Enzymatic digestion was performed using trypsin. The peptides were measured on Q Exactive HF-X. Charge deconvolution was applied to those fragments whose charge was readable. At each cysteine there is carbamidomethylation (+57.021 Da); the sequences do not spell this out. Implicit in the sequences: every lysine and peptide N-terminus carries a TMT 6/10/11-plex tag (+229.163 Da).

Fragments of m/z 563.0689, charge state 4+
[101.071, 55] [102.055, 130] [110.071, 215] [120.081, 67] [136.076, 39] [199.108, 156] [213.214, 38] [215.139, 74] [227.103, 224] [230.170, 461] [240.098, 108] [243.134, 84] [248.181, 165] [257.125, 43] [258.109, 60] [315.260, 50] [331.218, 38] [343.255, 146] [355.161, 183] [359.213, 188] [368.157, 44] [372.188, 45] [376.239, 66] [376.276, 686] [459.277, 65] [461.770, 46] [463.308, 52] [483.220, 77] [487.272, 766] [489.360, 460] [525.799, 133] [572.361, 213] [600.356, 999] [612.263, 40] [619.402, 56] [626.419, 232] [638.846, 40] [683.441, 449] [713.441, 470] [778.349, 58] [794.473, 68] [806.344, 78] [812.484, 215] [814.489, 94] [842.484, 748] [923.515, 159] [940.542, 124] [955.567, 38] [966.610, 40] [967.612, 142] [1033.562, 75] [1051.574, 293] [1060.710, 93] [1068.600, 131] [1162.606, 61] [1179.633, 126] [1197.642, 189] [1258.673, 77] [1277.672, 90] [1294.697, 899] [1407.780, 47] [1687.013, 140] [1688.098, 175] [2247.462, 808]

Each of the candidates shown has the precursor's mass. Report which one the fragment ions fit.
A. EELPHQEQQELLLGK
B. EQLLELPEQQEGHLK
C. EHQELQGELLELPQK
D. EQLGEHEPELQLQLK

B = EQLLELPEQQEGHLK. Ion matches (b and y): 2 for A, 16 for B, 2 for C and 5 for D.

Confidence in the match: secure, 99%
Assigned peaks:
m/z 101.071: immonium Q
m/z 102.055: immonium E
m/z 110.071: immonium H
m/z 199.108: internal PE-CO
m/z 215.139: internal LE-CO
m/z 227.103: internal PE
m/z 230.170: intact tag
m/z 240.098: internal EQ-H2O
m/z 243.134: internal LE
m/z 257.125: internal QQ
m/z 258.109: internal EQ
m/z 331.218: a1
m/z 355.161: internal PEQ
m/z 359.213: b1
m/z 376.276: y1
m/z 459.277: a2
m/z 461.770: y6-H2O²⁺
m/z 483.220: internal PEQQ
m/z 487.272: b2
m/z 489.360: y2
m/z 525.799: y7-H2O²⁺
m/z 572.361: a3
m/z 600.356: b3
m/z 612.263: internal PEQQE
m/z 626.419: y3
m/z 638.846: y9-H2O²⁺
m/z 683.441: y4
m/z 713.441: b4
m/z 794.473: y5-H2O
m/z 812.484: y5
m/z 814.489: a5
m/z 842.484: b5
m/z 923.515: y6-NH3
m/z 940.542: y6
m/z 955.567: b6
m/z 1051.574: y7-NH3
m/z 1068.600: y7
m/z 1179.633: y8-H2O
m/z 1197.642: y8
m/z 1277.672: y9-NH3
m/z 1294.697: y9
m/z 1407.780: y10